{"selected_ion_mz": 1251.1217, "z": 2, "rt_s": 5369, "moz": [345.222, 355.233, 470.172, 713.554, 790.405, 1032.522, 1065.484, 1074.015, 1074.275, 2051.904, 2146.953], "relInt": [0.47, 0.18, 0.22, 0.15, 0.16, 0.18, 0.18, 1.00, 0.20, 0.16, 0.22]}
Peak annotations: [(345.222, "y3"), (355.233, "b3"), (470.172, "internal-PPC[Carbamidomethyl]D"), (790.405, "y8"), (1032.522, "y10"), (1065.484, "y20-17^2"), (1074.015, "y20^2")]
ID: ALK[Acetyl]PPC[Carbamidomethyl]DLSMQSVEIAGTTDGIR
Match probability: 0.60
Observed mass: 2500.229 Da

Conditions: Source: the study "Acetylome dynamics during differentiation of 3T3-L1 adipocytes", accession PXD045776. Organism of origin: Mus musculus. The sample: strain: 3T3-L1; material: differentiating adipocyte cells; extract: acetyl-lysine peptide immunoaffinity enrichment. Proteolytic enzyme: trypsin. Recorded on Q Exactive HF.